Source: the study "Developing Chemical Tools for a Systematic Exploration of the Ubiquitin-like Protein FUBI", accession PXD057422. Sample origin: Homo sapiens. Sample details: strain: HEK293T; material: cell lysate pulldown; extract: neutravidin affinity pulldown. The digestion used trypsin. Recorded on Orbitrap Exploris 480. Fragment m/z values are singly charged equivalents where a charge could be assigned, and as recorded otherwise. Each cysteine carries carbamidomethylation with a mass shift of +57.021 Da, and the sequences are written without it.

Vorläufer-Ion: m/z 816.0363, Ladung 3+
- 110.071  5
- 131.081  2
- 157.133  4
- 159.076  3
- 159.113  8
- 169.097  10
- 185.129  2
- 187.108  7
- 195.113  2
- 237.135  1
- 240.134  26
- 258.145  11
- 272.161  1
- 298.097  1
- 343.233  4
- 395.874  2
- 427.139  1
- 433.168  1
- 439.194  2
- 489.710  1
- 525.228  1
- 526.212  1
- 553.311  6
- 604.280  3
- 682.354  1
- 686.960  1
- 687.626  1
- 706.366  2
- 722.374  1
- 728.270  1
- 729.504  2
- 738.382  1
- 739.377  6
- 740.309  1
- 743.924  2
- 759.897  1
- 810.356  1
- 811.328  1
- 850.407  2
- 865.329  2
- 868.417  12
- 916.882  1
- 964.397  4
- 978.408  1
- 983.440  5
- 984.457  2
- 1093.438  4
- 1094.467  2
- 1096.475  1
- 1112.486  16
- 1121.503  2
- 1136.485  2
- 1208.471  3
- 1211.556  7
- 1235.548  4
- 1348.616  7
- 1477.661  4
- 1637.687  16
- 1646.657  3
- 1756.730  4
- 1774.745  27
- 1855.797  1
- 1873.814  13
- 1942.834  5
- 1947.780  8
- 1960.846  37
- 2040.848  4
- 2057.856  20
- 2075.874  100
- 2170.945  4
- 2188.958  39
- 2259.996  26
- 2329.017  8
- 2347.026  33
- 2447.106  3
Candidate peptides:
1) VSALN(+0.98)SVHCEHVEDEGESRYK, 0.95
Modified residues: deamidation on N5
Precursor mass error: +0.2 ppm
Intensity explained: 88%
Cleavages seen: 17 of 20
Source protein: Acetyl-CoA carboxylase 1 (ACACA, Q13085)
Protein's organism: Homo sapiens
Order taken from the database: S18-K21
Fragment assignments: {"2075.874": "y17", "2188.958": "y18", "1960.846": "y16", "2347.026": "y20", "1774.745": "y14", "240.134": "b3-H2O", "2259.996": "y19", "2057.856": "y17-H2O", "1637.687": "y13", "1112.486": "y9", "1873.814": "y15", "868.417": "y7", "258.145": "b3", "169.097": "b2-H2O", "159.113": "a2", "2329.017": "y20-H2O", "1348.616": "y11", "187.108": "b2", "1211.556": "y10", "553.311": "y4", "739.377": "y6", "983.440": "y8", "1942.834": "y16-H2O", "110.071": "imm. H", "2170.945": "y18-H2O", "157.133": "int. AL-CO", "1756.730": "y14-H2O", "1477.661": "y12", "1235.548": "b11", "159.076": "int. SA", "850.407": "y7-H2O", "439.194": "int. N(+0.98)SVH", "131.081": "int. SA-CO", "1121.503": "y19-H2O²⁺", "185.129": "int. AL", "1094.467": "y9-H2O", "272.161": "int. SAL", "237.135": "int. VH", "1855.797": "y15-H2O", "682.354": "y5", "427.139": "int. HCE", "298.097": "int. HC", "526.212": "int. VHCE", "810.356": "precursor-NH3³⁺"}